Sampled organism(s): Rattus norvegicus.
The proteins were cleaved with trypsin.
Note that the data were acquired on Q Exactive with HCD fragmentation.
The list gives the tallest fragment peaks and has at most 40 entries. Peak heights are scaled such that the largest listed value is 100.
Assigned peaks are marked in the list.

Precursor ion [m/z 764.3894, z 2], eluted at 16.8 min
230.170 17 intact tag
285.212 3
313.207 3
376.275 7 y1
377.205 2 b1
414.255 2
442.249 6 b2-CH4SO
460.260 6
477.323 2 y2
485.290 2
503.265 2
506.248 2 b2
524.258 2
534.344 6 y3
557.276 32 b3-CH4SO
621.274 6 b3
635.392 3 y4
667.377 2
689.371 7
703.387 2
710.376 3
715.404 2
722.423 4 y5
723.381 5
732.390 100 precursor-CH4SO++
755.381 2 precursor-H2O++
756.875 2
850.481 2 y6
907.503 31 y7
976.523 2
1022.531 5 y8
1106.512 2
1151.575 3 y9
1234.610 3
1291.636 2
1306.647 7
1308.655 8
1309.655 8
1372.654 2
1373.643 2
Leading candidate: (tmt)-M(ox)EN(deam)GQSTGTK(tmt)
Confidence: 99%
Mods: a TMT 6/10/11-plex tag on the N-terminus, oxidation on M1, deamidation on N3 and a TMT 6/10/11-plex tag on K10
Molecular formula: C56[13C]8H108N14[15N]2O24S
Error: -0.6 ppm
Explained intensity: 75%
From protein: Poly(U)-binding-splicing factor PUF60 (Puf60, Q9WV25)
Protein positions: 49-58
Protein's organism: Rattus norvegicus
Neutral mass: 1526.764 Da